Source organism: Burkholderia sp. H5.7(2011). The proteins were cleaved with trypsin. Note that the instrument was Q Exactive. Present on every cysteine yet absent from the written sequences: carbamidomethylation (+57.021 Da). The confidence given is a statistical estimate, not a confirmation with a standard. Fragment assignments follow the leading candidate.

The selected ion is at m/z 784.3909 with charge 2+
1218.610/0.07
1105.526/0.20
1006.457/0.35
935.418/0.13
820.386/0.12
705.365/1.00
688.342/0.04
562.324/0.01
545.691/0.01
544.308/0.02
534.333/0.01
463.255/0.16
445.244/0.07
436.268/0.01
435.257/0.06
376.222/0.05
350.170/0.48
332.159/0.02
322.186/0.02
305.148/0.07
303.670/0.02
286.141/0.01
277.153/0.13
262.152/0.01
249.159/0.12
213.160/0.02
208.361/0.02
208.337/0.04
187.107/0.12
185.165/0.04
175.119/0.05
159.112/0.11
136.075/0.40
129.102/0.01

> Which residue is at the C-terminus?
R, that is, arginine.

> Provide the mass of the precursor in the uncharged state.
Computed: 1566.767 Da. Method: (m/z − 1.00728) × 2.

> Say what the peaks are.
705.365: y6, 350.170: b3, 136.075: immonium Y, 1006.457: y9, 1105.526: y10, 463.255: b4, 277.153: int. YL, 935.418: y8, 249.159: int. YL-CO, 820.386: y7, 187.107: b2, 159.112: a2, 445.244: b4-H2O, 1218.610: y11, 435.257: a4, 376.222: int. VYL, 175.119: y1, 185.165: int. LV-CO, 688.342: y6-NH3, 332.159: b3-H2O, 213.160: int. LV, 322.186: y2, 544.308: b5-H2O, 562.324: b5, 286.141: int. VAD

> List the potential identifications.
{"SVYLVADDPGTQFR": 0.99}

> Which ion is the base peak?
m/z 705.365 is due to y6, that is, the last 6 residues (PGTQFR), charge 1+.

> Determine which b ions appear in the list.
b2, b3, b4 and b5.